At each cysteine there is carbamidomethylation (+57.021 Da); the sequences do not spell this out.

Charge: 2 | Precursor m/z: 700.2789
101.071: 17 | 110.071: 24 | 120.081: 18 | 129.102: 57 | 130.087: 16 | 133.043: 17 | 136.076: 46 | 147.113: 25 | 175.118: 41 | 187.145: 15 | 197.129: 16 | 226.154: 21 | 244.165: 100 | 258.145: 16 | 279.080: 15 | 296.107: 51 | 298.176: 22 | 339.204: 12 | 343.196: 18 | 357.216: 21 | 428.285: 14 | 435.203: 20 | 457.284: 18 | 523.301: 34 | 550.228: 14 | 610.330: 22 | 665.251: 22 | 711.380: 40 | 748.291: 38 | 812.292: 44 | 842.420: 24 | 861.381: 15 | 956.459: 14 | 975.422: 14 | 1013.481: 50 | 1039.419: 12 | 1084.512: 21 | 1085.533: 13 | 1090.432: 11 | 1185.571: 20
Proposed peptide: GSTDNIM(ox)DDMER (90%)
Mods: oxidation on M7
Error: +2.9 ppm
Protein match: T-complex protein 1 subunit theta (DPMN_046421, A0A9D4I0I3)
Organism: Dreissena polymorpha
Measured neutral mass: 1398.543 Da
What each peak is: y1 = 175.118 | y3 = 435.203 | y4 = 550.228 | y5 = 665.251 | y6 = 812.292 | y8 = 1039.419 | y6-CH4SO = 748.291 | y7-CH4SO = 861.381 | y8-CH4SO = 975.422

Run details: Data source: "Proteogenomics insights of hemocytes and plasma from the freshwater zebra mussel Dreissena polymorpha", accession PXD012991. The sample material stems from Dreissena polymorpha. Proteolysis was carried out with trypsin. These spectra were measured on Q Exactive.